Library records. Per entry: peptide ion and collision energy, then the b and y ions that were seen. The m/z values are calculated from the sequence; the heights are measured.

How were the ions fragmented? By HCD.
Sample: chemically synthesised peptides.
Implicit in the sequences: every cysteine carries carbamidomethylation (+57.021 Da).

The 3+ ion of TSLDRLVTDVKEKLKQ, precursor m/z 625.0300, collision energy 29
147.076:246 [y1]
189.087:121 [b2]
275.171:119 [y2]
343.695:33 [b6^2+]
387.248:152 [y6^2+]
388.255:61 [y3]
393.229:26 [b7^2+]
417.198:30 [b4]
436.782:1000 [y7^2+]
443.753:32 [b8^2+]
494.295:29 [y8^2+]
501.267:110 [b9^2+]
516.350:54 [y4]
544.819:62 [y9^2+]
573.299:35 [b5]
645.393:257 [y5]
679.370:94 [b12^2+]
686.383:94 [b6]
728.946:59 [y12^2+]
743.417:85 [b13^2+]
773.488:209 [y6]
785.452:157 [b7]
786.459:99 [y13^2+]
799.959:235 [b14^2+]
843.001:122 [y14^2+]
864.007:231 [b15^2+]
872.556:39 [y7]
886.499:136 [b8]
886.517:136 [y15^2+]
987.583:25 [y8]
1001.526:763 [b9]
1088.631:59 [y9]
1100.595:199 [b10]

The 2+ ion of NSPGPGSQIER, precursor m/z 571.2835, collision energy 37
175.119:165 [y1]
202.082:142 [b2]
299.135:36 [b3]
304.162:68 [y2]
345.182:3 [y6^2+]
356.156:14 [b4]
393.709:1000 [y7^2+]
417.246:82 [y3]
422.220:206 [y8^2+]
470.746:558 [y9^2+]
514.262:21 [y10^2+]
545.304:89 [y4]
632.336:176 [y5]
689.358:413 [y6]
786.410:659 [y7]
843.432:958 [y8]
940.485:549 [y9]
1027.517:6 [y10]

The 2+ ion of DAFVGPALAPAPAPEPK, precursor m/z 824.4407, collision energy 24
147.113:28 [y1]
187.071:62 [b2]
244.166:122 [y2]
334.140:834 [b3]
433.208:214 [b4]
470.261:110 [y4]
490.230:220 [b5]
541.298:17 [y5]
579.830:321 [y12^2+]
608.340:203 [y13^2+]
638.351:193 [y6]
657.874:125 [y14^2+]
658.320:94 [b7]
709.388:35 [y7]
731.409:63 [y15^2+]
771.404:159 [b8]
806.441:1000 [y8]
842.441:148 [b9]
877.478:579 [y9]
990.562:192 [y10]
1010.531:24 [b11]
1061.599:67 [y11]
1158.652:571 [y12]
1178.620:28 [b13]
1215.673:824 [y13]
1314.742:93 [y14]

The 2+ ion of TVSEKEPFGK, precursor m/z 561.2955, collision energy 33
147.113:284 [y1]
201.123:503 [b2]
204.134:288 [y2]
288.155:80 [b3]
351.203:60 [y3]
353.200:23 [y6^2+]
417.198:24 [b4]
448.255:625 [y4]
461.237:602 [y8^2+]
510.772:135 [y9^2+]
577.298:136 [y5]
674.336:118 [b6]
705.393:203 [y6]
771.388:30 [b7]
834.436:93 [y7]
918.457:39 [b8]
921.468:1000 [y8]

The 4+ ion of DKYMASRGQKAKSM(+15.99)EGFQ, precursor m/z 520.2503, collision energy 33
147.076:1000 [y1]
244.129:404 [b2]
294.145:69 [y2]
407.193:209 [b3]
412.877:21 [b11^3+]
426.705:102 [b7^2+]
514.256:68 [y14^3+]
519.245:55 [b9^2+]
533.597:32 [b14^3+]
557.936:48 [y15^3+]
576.612:53 [b15^3+]
595.619:366 [b16^3+]
644.642:224 [b17^3+]
836.401:96 [y15^2+]
892.925:38 [b16^2+]

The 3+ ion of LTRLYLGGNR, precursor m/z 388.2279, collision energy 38
145.085:2 [y2^2+]
173.595:12 [y3^2+]
175.119:281 [y1]
186.124:11 [b3^2+]
202.106:3 [y4^2+]
215.139:35 [b2]
242.666:2 [b4^2+]
258.648:3 [y5^2+]
289.162:49 [y2]
346.183:123 [y3]
371.240:438 [b3]
403.205:1000 [y4]
474.772:41 [y8^2+]
484.324:188 [b4]
494.782:6 [b9^2+]
516.289:249 [y5]
525.296:154 [y9^2+]
647.388:205 [b5]
679.352:70 [y6]
760.472:4 [b6]
792.436:63 [y7]

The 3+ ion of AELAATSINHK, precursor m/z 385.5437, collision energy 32
147.113:155 [y1]
201.087:1000 [b2]
284.172:409 [y2]
299.669:98 [y5^2+]
314.171:187 [b3]
350.193:380 [y6^2+]
385.711:373 [y7^2+]
398.215:511 [y3]
421.230:310 [y8^2+]
477.772:117 [y9^2+]
511.299:278 [y4]
557.293:15 [b6]
598.331:770 [y5]
699.378:649 [y6]
770.416:653 [y7]
841.453:408 [y8]

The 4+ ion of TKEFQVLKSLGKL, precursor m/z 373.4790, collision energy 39
132.102:438 [y1]
159.113:42 [y3^2+]
230.150:646 [b2]
260.197:768 [y2]
317.218:1000 [y3]
323.218:186 [y6^2+]
329.218:261 [y9^3+]
359.193:730 [b3]
379.760:37 [y7^2+]
430.302:221 [y4]
506.261:135 [b4]
517.334:632 [y5]
645.429:483 [y6]
758.513:120 [y7]